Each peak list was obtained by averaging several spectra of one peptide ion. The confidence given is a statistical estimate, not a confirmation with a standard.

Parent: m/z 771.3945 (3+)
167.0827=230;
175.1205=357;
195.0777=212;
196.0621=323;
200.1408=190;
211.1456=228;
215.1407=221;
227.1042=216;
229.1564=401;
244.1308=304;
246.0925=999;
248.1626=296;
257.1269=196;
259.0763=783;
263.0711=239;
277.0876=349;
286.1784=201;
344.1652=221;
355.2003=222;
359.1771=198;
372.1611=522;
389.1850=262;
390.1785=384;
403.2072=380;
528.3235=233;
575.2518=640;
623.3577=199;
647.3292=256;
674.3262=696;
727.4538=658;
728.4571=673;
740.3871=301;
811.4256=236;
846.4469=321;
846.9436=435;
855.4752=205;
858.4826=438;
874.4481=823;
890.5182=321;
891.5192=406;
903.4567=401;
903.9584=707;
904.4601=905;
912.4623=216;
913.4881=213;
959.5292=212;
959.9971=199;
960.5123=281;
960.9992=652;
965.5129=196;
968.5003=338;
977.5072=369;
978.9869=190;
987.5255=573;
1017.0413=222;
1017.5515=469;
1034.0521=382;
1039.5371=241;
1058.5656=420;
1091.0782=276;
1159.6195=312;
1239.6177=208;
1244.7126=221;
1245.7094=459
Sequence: MNIEDLKTKAEADISEYITK
Estimated probability: 90%
Also possible: none found
Mods: none
Formula: C100H166N24O36S
Calculated mass: 2311.1617 Da
Intensity explained: 16%
Cleavages seen: 9 of 19
Order taken from the database: E4-D5, L6-K9, A10-E11, D13-I14, S15-I18, T19-K20
Assignments:
167.0827=230 [?];
175.1205=357 [?];
195.0777=212 [?];
196.0621=323 [?];
200.1408=190 [?];
211.1456=228 [?];
215.1407=221 [?];
227.1042=216 [?];
229.1564=401 [?];
244.1308=304 [?];
246.0925=999 [b2];
248.1626=296 [y2];
257.1269=196 [?];
259.0763=783 [?];
263.0711=239 [?];
277.0876=349 [?];
286.1784=201 [?];
344.1652=221 [?];
355.2003=222 [?];
359.1771=198 [b3];
372.1611=522 [?];
389.1850=262 [?];
390.1785=384 [?];
403.2072=380 [?];
528.3235=233 [?];
575.2518=640 [?];
623.3577=199 [?];
647.3292=256 [?];
674.3262=696 [?];
727.4538=658 [?];
728.4571=673 [?];
740.3871=301 [y6];
811.4256=236 [?];
846.4469=321 [?];
846.9436=435 [?];
855.4752=205 [y15++];
858.4826=438 [?];
874.4481=823 [?];
890.5182=321 [?];
891.5192=406 [?];
903.4567=401 [?];
903.9584=707 [?];
904.4601=905 [?];
912.4623=216 [?];
913.4881=213 [?];
959.5292=212 [?];
959.9971=199 [?];
960.5123=281 [?];
960.9992=652 [?];
965.5129=196 [?];
968.5003=338 [y8];
977.5072=369 [y17++];
978.9869=190 [?];
987.5255=573 [?];
1017.0413=222 [?];
1017.5515=469 [?];
1034.0521=382 [y18++];
1039.5371=241 [y9];
1058.5656=420 [?];
1091.0782=276 [y19++];
1159.6195=312 [?];
1239.6177=208 [y11];
1244.7126=221 [?];
1245.7094=459 [?]

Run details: The sample derives from Escherichia coli. Fragmented by HCD.